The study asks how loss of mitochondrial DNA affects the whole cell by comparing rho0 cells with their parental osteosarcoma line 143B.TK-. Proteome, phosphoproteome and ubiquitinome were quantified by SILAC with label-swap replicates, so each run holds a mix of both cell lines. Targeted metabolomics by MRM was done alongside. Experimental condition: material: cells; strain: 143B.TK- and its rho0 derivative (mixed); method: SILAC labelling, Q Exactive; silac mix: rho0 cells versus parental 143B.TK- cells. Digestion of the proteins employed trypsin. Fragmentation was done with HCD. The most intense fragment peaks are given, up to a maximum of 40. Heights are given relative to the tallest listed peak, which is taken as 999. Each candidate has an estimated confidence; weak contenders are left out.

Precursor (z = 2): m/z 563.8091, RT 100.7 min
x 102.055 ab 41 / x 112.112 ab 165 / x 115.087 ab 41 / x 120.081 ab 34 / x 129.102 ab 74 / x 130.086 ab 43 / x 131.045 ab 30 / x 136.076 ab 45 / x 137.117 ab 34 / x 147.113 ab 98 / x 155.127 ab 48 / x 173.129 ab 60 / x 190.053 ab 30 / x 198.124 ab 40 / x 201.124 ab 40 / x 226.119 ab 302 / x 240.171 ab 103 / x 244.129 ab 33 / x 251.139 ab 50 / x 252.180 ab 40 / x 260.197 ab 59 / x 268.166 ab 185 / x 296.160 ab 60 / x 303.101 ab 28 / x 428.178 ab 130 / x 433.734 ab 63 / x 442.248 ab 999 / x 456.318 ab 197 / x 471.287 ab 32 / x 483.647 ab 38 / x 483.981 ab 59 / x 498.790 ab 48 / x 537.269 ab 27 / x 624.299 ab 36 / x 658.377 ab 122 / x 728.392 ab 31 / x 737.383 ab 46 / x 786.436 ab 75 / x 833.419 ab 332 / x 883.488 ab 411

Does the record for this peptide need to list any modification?
Yes, specifically carbamylation on the N-terminus.

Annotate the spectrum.
  147.113 y1 +K
  260.197 y2 +L
  456.318 y4 +PV
  658.377 y6 +SD
  786.436 y7 +Q
  883.488 y8 +P
  442.248 y8 2+
  498.790 y9 2+ +L
  131.045 b1 +[+43.0058]-S
  244.129 b2 +L
  129.102 y1-H2O
  130.086 y1-NH3
  433.734 y8-NH3 2+
  226.119 b2-H2O
  428.178 int PQSD
  624.299 int PQSDPV

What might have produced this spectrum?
{"[+43.0058]-SLPQSDPVLK": 0.99}

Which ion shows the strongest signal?
The ion observed at m/z 442.248 is y8 2+. It represents the last 8 residues (PQSDPVLK), charge 2+.

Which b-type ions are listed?
b1 and b2.